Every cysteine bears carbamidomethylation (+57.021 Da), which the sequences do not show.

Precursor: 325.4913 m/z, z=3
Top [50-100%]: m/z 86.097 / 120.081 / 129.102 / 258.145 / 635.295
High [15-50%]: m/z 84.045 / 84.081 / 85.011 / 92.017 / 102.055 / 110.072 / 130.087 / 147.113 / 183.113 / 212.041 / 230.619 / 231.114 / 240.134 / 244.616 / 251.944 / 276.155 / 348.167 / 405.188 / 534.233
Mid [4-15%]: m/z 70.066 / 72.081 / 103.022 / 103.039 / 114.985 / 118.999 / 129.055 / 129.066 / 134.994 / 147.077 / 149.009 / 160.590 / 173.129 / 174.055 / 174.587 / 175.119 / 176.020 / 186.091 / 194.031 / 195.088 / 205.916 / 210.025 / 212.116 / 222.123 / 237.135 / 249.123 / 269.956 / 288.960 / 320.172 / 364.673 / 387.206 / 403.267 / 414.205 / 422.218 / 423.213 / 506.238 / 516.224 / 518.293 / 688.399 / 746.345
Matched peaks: 147.113 (y1) | 276.155 (y2) | 212.116 (y3++) | 746.345 (y6) | 423.213 (y7++) | 129.102 (y1-H2O) | 130.087 (y1-NH3) | 258.145 (y2-H2O) | 364.673 (y6-H2O++) | 414.205 (y7-H2O++) | 348.167 (b3-H2O) | 174.587 (b3-H2O++) | 405.188 (b4-H2O) | 534.233 (b5-H2O) | 102.055 (a1) | 72.081 (immonium V) | 84.045 (immonium E-H2O) | 84.081 (immonium K-NH3) | 110.072 (immonium H) | 120.081 (immonium F)
Plausible peptides: {"EVHGEFEK": "near certain, 99%"}
Formula: C43H63N11O15; Monoisotopic mass: 973.4505 Da; Mass error: +1.6 ppm; Explained intensity: 51%; Bond coverage: 5 of 7; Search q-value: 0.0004; Observed mass: 973.452 Da; Order not shown by the fragments: H3-E5

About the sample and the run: Species in the dataset: Chlamydomonas reinhardtii and Saccharomyces cerevisiae. Experimental condition: material: cell lysate; medium: full medium with 2% glucose; extract: GFP-Trap co-immunoprecipitation, on-bead tryptic digest. Proteins were proteolysed with trypsin. Instrument | Q Exactive HF. Fragment m/z values are singly charged equivalents where a charge could be assigned, and as recorded otherwise.